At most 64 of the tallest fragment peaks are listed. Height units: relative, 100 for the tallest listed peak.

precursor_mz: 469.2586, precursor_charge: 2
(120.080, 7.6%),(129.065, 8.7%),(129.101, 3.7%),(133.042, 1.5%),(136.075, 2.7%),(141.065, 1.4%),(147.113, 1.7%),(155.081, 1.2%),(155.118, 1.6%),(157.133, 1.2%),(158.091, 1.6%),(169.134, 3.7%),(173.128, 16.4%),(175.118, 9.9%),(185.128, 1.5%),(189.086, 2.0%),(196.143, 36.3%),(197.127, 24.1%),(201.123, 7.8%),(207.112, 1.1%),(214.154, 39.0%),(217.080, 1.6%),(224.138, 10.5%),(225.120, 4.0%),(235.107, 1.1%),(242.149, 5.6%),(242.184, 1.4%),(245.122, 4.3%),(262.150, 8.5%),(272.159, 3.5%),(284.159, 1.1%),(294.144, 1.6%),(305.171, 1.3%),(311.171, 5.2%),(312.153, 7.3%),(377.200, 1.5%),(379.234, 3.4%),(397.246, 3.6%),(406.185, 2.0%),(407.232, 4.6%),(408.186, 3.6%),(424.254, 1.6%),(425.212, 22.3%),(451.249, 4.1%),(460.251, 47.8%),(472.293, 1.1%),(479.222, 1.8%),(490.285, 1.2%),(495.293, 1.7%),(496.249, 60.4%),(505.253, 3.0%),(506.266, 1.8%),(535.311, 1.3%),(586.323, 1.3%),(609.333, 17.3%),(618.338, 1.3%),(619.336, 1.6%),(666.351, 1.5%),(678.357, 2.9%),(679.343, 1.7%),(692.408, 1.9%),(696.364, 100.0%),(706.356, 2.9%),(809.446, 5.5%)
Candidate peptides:
1. QISLAYSR - 99%
Calculated mass: 936.5029 Da | Bonds covered: 7 of 7 | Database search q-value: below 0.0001 | Organism: Caenorhabditis elegans | Residues whose order the peaks leave open: none
Identified fragments: [(175.118, "y1"), (262.150, "y2"), (425.212, "y3"), (496.249, "y4"), (609.333, "y5"), (305.171, "y5²⁺"), (696.364, "y6"), (809.446, "y7"), (242.149, "b2"), (158.091, "y1-NH3"), (245.122, "y2-NH3"), (408.186, "y3-NH3"), (479.222, "y4-NH3"), (678.357, "y6-H2O"), (679.343, "y6-NH3"), (224.138, "b2-H2O"), (225.120, "b2-NH3"), (311.171, "b3-H2O"), (312.153, "b3-NH3"), (424.254, "b4-H2O"), (495.293, "b5-H2O"), (214.154, "a2"), (460.251, "p-H2O²⁺"), (157.133, "LA-CO internal"), (173.128, "IS-CO internal"), (185.128, "LA internal"), (201.123, "IS internal"), (207.112, "AY-CO internal"), (235.107, "AY internal"), (272.159, "SLA internal"), (136.075, "imm. Y")]

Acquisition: The biological source of the sample is Caenorhabditis elegans. Cleavage enzyme: trypsin. Instrument: Orbitrap Exploris 480 (fragmentation by HCD).